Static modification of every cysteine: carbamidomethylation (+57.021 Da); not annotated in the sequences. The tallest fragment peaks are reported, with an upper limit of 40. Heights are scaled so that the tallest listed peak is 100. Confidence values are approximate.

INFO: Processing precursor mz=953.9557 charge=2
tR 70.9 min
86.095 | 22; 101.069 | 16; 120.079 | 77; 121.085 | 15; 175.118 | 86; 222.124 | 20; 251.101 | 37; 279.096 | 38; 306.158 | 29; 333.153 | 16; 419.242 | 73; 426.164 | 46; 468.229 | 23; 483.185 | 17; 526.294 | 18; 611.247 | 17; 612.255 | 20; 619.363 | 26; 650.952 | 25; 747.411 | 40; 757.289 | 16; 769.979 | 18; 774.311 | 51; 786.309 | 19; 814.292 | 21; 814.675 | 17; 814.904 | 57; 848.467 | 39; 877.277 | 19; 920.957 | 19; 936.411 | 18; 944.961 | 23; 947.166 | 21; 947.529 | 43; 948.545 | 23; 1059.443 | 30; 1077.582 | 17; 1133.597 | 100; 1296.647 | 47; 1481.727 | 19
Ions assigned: [(175.118, "y1 +R"), (306.158, "y2 +M"), (419.242, "y3 +I"), (619.363, "y5 +TV"), (747.411, "y6 +Q"), (848.467, "y7 +T"), (947.529, "y8 +V"), (1133.597, "y10 +GE"), (1296.647, "y11 +Y"), (1481.727, "y13 +GQ"), (814.904, "y14 2+ +F"), (279.096, "b2 +DY"), (426.164, "b3 +F"), (483.185, "b4 +G"), (611.247, "b5 +Q"), (774.311, "b6 +Y"), (1059.443, "b9 +GEV"), (757.289, "b6-NH3"), (814.292, "b7-NH3"), (251.101, "a2"), (944.961, "p-H2O 2+"), (333.153, "FGQ internal"), (86.095, "L/I immonium"), (120.079, "F immonium"), (121.085, "F immonium M+1")]
Assignment: DYFGQYGEVTQTVIMR, 99%
PTMs: none
Precursor error: +2.0 ppm
Share of listed intensity explained: 77%
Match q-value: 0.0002
Precursor neutral mass: 1905.897 Da
Order taken from the database: D1-Y2, G7-E8, T12-V13

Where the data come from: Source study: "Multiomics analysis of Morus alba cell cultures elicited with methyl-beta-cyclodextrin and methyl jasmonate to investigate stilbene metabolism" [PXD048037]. The biological source of the sample is Morus alba. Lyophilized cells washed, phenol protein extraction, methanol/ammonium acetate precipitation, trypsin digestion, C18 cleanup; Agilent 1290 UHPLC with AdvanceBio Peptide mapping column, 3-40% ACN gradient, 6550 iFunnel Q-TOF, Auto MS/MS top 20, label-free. Conditions of this sample: material: suspension culture cells; extract: total protein, phenol extraction, tryptic digest. Proteins were digested with trypsin. Data were collected with CID fragmentation on 6550 iFunnel Q-TOF LC/MS.